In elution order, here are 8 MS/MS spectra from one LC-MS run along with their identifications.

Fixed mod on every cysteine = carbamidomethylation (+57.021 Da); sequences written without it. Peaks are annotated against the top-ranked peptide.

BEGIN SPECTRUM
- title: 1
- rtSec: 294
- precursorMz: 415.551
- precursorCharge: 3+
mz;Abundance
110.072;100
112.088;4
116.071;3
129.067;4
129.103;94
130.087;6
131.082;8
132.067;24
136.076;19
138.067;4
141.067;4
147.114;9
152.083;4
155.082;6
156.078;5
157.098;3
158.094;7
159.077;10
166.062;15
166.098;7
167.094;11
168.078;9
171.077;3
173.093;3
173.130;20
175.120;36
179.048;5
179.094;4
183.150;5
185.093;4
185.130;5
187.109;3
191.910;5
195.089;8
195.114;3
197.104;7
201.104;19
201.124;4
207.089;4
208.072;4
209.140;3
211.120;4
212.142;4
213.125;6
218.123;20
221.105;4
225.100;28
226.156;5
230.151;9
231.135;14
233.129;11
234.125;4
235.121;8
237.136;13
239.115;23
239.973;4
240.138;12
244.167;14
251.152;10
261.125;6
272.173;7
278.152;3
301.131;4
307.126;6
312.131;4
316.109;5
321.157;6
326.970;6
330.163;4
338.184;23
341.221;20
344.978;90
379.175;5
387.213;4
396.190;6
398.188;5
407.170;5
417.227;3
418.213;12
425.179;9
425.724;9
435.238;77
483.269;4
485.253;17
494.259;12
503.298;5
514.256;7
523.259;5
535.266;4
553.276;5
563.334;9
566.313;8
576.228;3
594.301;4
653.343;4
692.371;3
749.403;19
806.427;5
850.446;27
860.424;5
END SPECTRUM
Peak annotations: 110.072: H immonium; 112.088: R-NH3 immonium; 136.076: Y immonium; 158.094: y1-NH3+; 175.120: y1+; 218.123: y3++; 321.157: y2-NH3+; 338.184: y2+; 417.227: y3-H2O+; 418.213: y3-NH3+; 425.179: int HTGE; 425.724: y7++; 435.238: y3+; 485.253: y8-H2O++; 494.259: y8++; 563.334: y4+; 692.371: y5+; 749.403: y6+; 850.446: y7+
Possible sequences:
1. RTHTGEKPYR 0.90

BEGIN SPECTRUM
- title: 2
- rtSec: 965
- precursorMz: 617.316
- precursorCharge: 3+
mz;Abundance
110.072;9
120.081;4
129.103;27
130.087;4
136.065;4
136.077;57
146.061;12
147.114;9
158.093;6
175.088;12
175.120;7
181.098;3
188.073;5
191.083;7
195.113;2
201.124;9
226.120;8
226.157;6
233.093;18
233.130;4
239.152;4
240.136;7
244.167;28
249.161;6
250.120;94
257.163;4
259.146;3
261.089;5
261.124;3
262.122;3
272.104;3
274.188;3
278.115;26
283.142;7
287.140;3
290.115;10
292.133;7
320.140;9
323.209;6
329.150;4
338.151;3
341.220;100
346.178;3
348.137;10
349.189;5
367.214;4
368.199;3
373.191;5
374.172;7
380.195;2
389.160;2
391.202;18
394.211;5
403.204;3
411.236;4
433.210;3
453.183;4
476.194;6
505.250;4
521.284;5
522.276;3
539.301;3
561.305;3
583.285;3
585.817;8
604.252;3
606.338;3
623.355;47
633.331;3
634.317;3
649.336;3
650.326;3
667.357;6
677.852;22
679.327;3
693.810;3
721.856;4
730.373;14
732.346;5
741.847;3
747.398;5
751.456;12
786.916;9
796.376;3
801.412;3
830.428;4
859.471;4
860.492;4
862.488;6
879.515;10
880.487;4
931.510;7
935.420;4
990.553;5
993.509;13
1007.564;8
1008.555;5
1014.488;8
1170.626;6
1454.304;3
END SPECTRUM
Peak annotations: 129.103: y1-H2O+; 130.087: y1-NH3+; 136.077: Y immonium; 147.114: y1+; 195.113: int PP; 201.124: int IS; 226.157: y2-H2O+; 244.167: y2+; 250.120: a2+; 261.089: b2-NH3+; 278.115: b2+; 323.209: y3-H2O+; 341.220: y3+; 373.191: b3-H2O+; 374.172: b3-NH3+; 391.202: b3+; 522.276: y10++; 721.856: y14-NH3++; 730.373: y14++; 786.916: y15++; 993.509: b9+
Possible sequences:
1. YNLTISDVSGCLSVPPK 0.90

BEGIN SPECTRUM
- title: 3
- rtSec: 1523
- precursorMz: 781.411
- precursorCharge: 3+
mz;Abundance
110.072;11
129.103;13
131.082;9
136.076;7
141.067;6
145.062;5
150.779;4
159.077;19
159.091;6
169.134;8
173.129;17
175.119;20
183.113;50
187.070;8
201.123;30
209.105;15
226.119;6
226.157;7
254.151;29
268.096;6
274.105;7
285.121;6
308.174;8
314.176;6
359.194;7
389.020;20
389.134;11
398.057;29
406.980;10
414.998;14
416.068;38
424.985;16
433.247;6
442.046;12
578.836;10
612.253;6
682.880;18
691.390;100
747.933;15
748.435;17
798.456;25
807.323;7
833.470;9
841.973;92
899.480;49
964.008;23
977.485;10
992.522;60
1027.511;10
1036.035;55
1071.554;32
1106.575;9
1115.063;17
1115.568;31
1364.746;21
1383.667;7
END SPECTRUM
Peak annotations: 131.082: int SA-CO; 141.067: int SA-H2O; 145.062: int SG; 159.077: int SA; 173.129: a2+; 175.119: y1+; 183.113: b2-H2O+; 187.070: int GE; 201.123: b2+; 226.119: int PQ; 254.151: b3-H2O+; 274.105: int SGE; 359.194: b4+; 389.134: int SGED; 578.836: y10++; 682.880: y12-NH3++; 691.390: y12++; 747.933: y13++; 748.435: y13++ isotope; 798.456: y14++; 841.973: y15++; 899.480: y16++; 964.008: y17++; 992.522: y18++; 1036.035: y19++; 1071.554: y20++; 1115.063: y21++; 1115.568: y21++ isotope; 1364.746: y12-NH3+
Possible sequences:
1. LSASGEDSTIPQASRLNNIVNR 0.90

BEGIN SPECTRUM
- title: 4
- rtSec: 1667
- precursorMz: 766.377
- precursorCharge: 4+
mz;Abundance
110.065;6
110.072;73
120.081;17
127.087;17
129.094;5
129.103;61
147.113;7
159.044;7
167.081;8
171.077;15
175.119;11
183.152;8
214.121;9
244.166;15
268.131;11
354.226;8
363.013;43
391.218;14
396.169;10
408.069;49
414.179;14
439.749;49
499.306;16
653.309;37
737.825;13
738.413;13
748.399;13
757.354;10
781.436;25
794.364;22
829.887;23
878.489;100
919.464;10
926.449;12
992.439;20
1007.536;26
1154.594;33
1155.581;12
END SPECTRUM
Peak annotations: 110.072: H immonium; 120.081: F immonium; 175.119: y1+; 391.218: y7++; 396.169: int HFE-H2O; 414.179: int HFE; 439.749: y8++; 499.306: y4+; 737.825: b13++; 781.436: y7+; 794.364: b14++; 829.887: b15++; 878.489: y8+; 1007.536: y9+; 1154.594: y10+
Possible sequences:
1. ASKEEERPSSEDEIALHFEPPNAPLNR 0.90

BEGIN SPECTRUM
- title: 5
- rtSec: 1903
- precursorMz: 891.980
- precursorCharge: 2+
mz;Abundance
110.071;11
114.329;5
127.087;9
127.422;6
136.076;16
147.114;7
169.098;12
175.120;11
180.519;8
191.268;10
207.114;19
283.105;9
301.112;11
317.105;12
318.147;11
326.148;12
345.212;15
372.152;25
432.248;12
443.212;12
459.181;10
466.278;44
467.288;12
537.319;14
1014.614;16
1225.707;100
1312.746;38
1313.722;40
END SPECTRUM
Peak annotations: 169.098: int AP; 175.120: y1+; 283.105: b4-H2O+; 301.112: b4+; 372.152: b5+; 466.278: y4+; 537.319: y5+; 1014.614: y10+; 1225.707: y13+; 1312.746: y14+
Possible sequences:
1. GGDAAVSPGGPPLGLAPPPR 0.90

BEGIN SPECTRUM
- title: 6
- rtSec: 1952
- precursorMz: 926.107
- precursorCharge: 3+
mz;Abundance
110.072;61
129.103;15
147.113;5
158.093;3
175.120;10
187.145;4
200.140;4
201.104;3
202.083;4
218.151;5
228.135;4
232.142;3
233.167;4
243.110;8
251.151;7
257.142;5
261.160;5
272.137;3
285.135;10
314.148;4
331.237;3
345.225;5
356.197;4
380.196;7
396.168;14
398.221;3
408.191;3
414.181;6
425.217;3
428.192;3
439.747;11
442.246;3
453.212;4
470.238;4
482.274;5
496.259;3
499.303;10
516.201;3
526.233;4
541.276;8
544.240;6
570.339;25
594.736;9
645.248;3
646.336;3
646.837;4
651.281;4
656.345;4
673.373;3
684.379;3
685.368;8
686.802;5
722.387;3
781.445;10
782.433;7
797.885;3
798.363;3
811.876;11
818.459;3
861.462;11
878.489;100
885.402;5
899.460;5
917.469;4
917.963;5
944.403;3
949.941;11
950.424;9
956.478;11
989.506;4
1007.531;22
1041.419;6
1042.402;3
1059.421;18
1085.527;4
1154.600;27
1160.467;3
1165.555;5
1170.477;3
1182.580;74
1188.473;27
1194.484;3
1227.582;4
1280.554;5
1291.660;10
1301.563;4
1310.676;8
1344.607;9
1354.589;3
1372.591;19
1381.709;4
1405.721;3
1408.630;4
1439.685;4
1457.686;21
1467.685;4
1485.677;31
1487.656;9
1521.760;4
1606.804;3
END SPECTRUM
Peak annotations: 110.072: H immonium; 158.093: y1-NH3+; 175.120: y1+; 200.140: int LN-CO; 228.135: int LN; 251.151: int LH; 257.142: int HF-CO; 272.137: y2-NH3+; 285.135: int HF; 380.196: int PPNA; 396.168: int HFE-H2O; 398.221: int LHF; 414.181: int HFE; 439.747: y8++; 470.238: int ERPS; 482.274: y4-NH3+; 499.303: y4+; 526.233: b4-H2O+; 544.240: b4+; 570.339: y5+; 594.736: b10++; 646.336: y11++; 646.837: y11++ isotope; 651.281: b11++; 684.379: y6+; 686.802: b12++; 781.445: y7+; 811.876: b14++; 861.462: y8-NH3+; 878.489: y8+; 885.402: b15++; 944.403: b8+; 949.941: b16++; 989.506: y9-H2O+; 1007.531: y9+; 1041.419: b9-H2O+; 1042.402: b9-NH3+; 1059.421: b9+; 1154.600: y10+; 1170.477: b10-H2O+; 1188.473: b10+; 1291.660: y11+; 1301.563: b11+; 1344.607: a12+; 1354.589: b12-H2O+; 1372.591: b12+; 1457.686: a13+; 1467.685: b13-H2O+; 1485.677: b13+
Possible sequences:
1. EEERPSSEDEIALHFEPPNAPLNR 0.99

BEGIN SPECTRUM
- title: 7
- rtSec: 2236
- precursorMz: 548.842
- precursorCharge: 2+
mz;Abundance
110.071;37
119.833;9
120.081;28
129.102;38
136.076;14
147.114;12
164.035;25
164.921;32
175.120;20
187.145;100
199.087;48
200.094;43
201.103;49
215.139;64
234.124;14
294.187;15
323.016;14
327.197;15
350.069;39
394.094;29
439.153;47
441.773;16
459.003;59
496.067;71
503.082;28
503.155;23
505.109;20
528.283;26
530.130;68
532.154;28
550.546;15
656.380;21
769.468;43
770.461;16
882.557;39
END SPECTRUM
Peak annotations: 120.081: F immonium; 129.102: y1-H2O+; 147.114: y1+; 187.145: a2+; 215.139: b2+; 441.773: y7++; 528.283: y4+; 656.380: y5+; 769.468: y6+; 882.557: y7+
Possible sequences:
1. TLLLKFFSK 0.99

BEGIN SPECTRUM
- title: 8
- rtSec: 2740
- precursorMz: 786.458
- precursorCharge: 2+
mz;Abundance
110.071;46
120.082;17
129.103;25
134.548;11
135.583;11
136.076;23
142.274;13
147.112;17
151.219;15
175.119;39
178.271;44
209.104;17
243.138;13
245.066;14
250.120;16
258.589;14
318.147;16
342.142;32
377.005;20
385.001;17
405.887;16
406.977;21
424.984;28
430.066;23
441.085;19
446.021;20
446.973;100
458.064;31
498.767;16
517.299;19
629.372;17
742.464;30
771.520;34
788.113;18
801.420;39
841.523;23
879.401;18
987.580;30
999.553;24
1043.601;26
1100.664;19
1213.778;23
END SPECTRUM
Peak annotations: 175.119: y1+; 342.142: b3-NH3+; 771.520: y7+; 801.420: b7+; 987.580: y9+; 999.553: b9+; 1100.664: y10+
Possible sequences:
1. SRDILTDVVIVVSR 0.90

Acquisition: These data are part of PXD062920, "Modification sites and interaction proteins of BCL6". This one is from Homo sapiens. The study maps post-translational modification sites of the transcriptional repressor BCL6 and identifies its interacting proteins. BCL6 immunocomplexes were separated by gel, and the BCL6 band was excised and analysed by mass spectrometry. Experimental condition: material: BCL6 immunocomplex gel band; extract: BCL6 immunoprecipitation, in-gel trypsin digest; treatment: bait: BCL6. The proteins underwent trypsin digestion. MS/MS on Orbitrap Fusion Lumos, fragmentation by HCD.